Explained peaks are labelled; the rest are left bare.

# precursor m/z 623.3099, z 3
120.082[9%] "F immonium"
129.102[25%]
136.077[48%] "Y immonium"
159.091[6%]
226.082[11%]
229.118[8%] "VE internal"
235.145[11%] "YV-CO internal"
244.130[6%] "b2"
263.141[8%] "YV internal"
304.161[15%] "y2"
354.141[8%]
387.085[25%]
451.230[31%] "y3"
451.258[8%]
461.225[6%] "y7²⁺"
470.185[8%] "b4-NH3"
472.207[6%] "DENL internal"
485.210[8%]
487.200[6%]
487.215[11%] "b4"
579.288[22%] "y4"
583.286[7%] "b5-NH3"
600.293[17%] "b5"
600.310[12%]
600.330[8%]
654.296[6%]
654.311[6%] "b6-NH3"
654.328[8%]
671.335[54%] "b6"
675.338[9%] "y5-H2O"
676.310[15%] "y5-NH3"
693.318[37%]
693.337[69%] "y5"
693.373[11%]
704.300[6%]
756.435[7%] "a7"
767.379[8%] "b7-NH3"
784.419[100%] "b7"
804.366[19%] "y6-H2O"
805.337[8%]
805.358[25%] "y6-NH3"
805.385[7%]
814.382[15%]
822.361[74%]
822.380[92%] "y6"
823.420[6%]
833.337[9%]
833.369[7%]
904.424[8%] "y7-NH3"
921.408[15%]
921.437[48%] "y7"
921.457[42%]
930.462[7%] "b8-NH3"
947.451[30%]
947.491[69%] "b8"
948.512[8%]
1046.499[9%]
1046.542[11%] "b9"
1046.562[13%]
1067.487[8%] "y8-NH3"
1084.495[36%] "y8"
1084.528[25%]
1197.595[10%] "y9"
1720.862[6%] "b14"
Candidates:
- KDENLALYVENQFRE | 99%
PTMs: none
Share of listed intensity explained: 65%
Bonds covered: 12 of 14
Protein: Transferrin receptor protein 1 (TFRC, P02786)
Protein positions: 161-175
Protein's organism: Homo sapiens
Order taken from the database: K1-D2, E3-N4

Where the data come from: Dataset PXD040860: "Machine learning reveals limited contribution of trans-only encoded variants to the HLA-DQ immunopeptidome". Sample species: Homo sapiens. Experimental condition: run type: fraction series; strain: IHW09072; material: HLA-homozygous B lymphoblastoid cells; medium: RPMI with 15% fetal bovine serum and sodium pyruvate; extract: HLA-DQ-bound peptides (SPVL3 antibody affinity eluate); fraction: RP-HPLC fraction 24. Undigested sample; no protease applied. The mass spectrometer was TripleTOF 5600.